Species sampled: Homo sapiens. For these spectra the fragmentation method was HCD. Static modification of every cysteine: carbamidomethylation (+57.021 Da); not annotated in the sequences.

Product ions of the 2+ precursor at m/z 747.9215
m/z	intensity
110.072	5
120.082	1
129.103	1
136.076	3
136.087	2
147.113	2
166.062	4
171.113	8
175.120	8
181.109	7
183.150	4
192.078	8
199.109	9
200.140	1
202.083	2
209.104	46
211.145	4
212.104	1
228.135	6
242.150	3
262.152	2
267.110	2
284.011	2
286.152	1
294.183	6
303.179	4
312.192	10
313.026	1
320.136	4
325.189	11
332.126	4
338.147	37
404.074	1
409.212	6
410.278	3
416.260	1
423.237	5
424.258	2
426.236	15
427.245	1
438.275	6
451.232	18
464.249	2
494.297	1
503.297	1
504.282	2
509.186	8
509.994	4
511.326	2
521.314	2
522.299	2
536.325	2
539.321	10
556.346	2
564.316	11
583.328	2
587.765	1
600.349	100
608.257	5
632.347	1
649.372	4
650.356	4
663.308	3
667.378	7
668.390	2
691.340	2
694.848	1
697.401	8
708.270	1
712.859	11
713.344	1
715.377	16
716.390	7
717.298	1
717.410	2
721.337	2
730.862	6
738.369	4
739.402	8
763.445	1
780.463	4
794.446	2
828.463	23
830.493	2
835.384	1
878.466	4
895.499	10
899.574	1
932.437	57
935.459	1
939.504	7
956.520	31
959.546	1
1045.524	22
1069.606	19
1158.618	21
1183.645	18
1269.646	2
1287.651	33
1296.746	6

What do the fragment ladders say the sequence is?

A neutral mass of 1493.828 Da follows from the precursor at m/z 747.9215 with charge 2+.

y series | from C-terminus | start H2O + H+ (19.018):
y1 175.120: +156.102 = R
y2 303.179: +128.059 = Q
y3 416.260: +113.081 = L/I
y4 503.297: +87.037 = S
y5 600.349: +97.052 = P
y6 715.377: +115.028 = D
y7 828.463: +113.086 = L/I
y8 956.520: +128.057 = Q
y9 1069.606: +113.086 = L/I
y10 1183.645: +114.039 = N
y11 1296.746: +113.101 = L/I
From the end of the y ladder to the whole peptide (MH+): 198.09 = a gap consistent with P + T

The b series goes from the N-terminus, and its starting value is a proton (1.007):
b2 199.109: +198.102 = a gap consistent with P + T
b3 312.192: +113.083 = L/I
b4 426.236: +114.044 = N
b5 539.321: +113.085 = L/I
b6 667.378: +128.057 = Q
b7 780.463: +113.085 = L/I
b8 895.499: +115.036 = D

That gives <198.102>LNLQLDPSLQR; these steps do not settle the rest. Any L could be I.

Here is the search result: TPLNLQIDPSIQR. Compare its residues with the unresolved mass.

Gap 198.102 -> TP (198.100)
The peptide's calculated mass is 1493.820 Da.

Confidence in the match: 99%
Ions assigned: 175.12 y1 +R, 303.18 y2 +Q, 416.26 y3 +I, 503.30 y4 +S, 600.35 y5 +P, 715.38 y6 +D, 828.46 y7 +I, 956.52 y8 +Q, 1069.61 y9 +L, 1183.65 y10 +N, 1296.75 y11 +L, 697.40 y12^2+ +P, 199.11 b2 +TP, 312.19 b3 +L, 426.24 b4 +N, 539.32 b5 +L, 667.38 b6 +Q, 780.46 b7 +I, 895.50 b8 +D, 286.15 y2-NH3, 583.33 y5-NH3, 939.50 y8-NH3, 294.18 b3-H2O, 409.21 b4-NH3, 521.31 b5-H2O, 522.30 b5-NH3, 649.37 b6-H2O, 650.36 b6-NH3, 763.45 b7-NH3, 878.47 b8-NH3, 171.11 a2, 511.33 a5, 739.40 precursor-NH3^2+, 183.15 int PL-CO, 200.14 int LN-CO, 211.15 int PL, 228.14 int LN, 242.15 int LQ, 325.19 int PLN, 438.28 int PLNL